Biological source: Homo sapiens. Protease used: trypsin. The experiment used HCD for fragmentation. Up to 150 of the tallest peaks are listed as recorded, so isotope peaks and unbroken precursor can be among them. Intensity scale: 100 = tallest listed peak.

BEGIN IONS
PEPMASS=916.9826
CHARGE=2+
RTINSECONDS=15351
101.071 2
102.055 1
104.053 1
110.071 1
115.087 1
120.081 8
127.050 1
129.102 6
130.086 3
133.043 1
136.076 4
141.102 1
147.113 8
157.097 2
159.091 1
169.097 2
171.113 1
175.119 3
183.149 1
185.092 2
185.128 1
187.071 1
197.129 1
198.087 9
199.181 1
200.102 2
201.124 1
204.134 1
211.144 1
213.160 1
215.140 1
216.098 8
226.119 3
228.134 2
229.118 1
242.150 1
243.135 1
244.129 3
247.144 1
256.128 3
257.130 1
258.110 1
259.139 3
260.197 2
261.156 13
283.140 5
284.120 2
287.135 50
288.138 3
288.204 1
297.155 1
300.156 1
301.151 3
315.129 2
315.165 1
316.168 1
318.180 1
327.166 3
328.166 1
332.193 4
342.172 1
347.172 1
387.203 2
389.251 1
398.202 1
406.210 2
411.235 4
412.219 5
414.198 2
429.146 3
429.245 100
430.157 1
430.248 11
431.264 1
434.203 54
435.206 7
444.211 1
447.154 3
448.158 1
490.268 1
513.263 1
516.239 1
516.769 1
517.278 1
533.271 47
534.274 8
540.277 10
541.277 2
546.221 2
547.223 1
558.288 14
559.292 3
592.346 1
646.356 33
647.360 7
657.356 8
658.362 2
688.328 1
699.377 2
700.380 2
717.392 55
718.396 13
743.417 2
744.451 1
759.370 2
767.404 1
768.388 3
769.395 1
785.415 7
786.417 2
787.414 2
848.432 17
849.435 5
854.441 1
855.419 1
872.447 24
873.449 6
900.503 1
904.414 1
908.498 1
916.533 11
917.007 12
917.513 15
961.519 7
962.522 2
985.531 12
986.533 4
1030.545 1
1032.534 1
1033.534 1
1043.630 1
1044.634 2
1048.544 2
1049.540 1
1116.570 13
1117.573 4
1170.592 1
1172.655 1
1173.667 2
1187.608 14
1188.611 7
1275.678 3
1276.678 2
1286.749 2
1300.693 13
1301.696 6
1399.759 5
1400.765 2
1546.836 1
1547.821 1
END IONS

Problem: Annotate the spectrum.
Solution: 147.113 is y1 +K | 261.156 is y2 +N | 332.193 is y3 +A | 429.245 is y4 +P | 558.288 is y5 +E | 657.356 is y6 +V | 785.415 is y7 +Q | 872.447 is y8 +S | 985.531 is y9 +L | 1116.570 is y10 +M | 1187.608 is y11 +A | 1300.693 is y12 +L | 1399.759 is y13 +V | 700.380 is y13 2+ | 1546.836 is y14 +F | 216.098 is b2 +[+43.0058]-TA | 287.135 is b3 +A | 434.203 is b4 +F | 533.271 is b5 +V | 646.356 is b6 +L | 717.392 is b7 +A | 848.432 is b8 +M | 961.519 is b9 +L | 1048.544 is b10 +S | 1275.678 is b12 +QV | 129.102 is y1-H2O | 130.086 is y1-NH3 | 244.129 is y2-NH3 | 315.165 is y3-NH3 | 411.235 is y4-H2O | 412.219 is y4-NH3 | 540.277 is y5-H2O | 767.404 is y7-H2O | 768.388 is y7-NH3 | 854.441 is y8-H2O | 855.419 is y8-NH3 | 198.087 is b2-H2O | 699.377 is b7-H2O | 1030.545 is b10-H2O | 259.139 is a3 | 406.210 is a4 | 141.102 is int PA-CO | 169.097 is int PA | 185.128 is int LA | 201.124 is int LS | 213.160 is int VL | 228.134 is int QV | 229.118 is int VE | 247.144 is int FV | 283.140 is int PAN | 316.168 is int LAM | 318.180 is int AFV | 431.264 is int AFVL | 444.211 is int SQVE | 101.071 is immonium Q | 102.055 is immonium E | 104.053 is immonium M | 120.081 is immonium F | 288.138 is b3 13C | 430.248 is y4 13C | 435.206 is b4 13C | 534.274 is b5 13C | 541.277 is y5-H2O 13C | 559.292 is y5 13C | 647.360 is b6 13C | 658.362 is y6 13C | 718.396 is b7 13C | 769.395 is y7-NH3 13C | 786.417 is y7 13C | 787.414 is y7 13C2 | 849.435 is b8 13C | 873.449 is y8 13C | 962.522 is b9 13C | 986.533 is y9 13C | 1049.540 is b10 13C | 1117.573 is y10 13C | 1188.611 is y11 13C | 1276.678 is b12 13C | 1301.696 is y12 13C | 1400.765 is y13 13C

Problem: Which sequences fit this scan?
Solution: [+43.0058]-TAAFVLAMLSQVEPANK
Match confidence: 99%

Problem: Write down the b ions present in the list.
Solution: b2, b3, b4, b5, b6, b7, b8, b9, b10 and b12.

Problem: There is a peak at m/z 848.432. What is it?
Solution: The peak at m/z 848.432 is assigned to b8, which represents the first 8 residues (TAAFVLAM), charge 1+.

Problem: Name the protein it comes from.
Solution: ATP-dependent RNA helicase DDX19B (DDX19B, Q9UMR2), residues 145 to 161.

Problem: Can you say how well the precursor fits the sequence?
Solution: The deviation from the calculated m/z of 916.9824 is +0.2 ppm.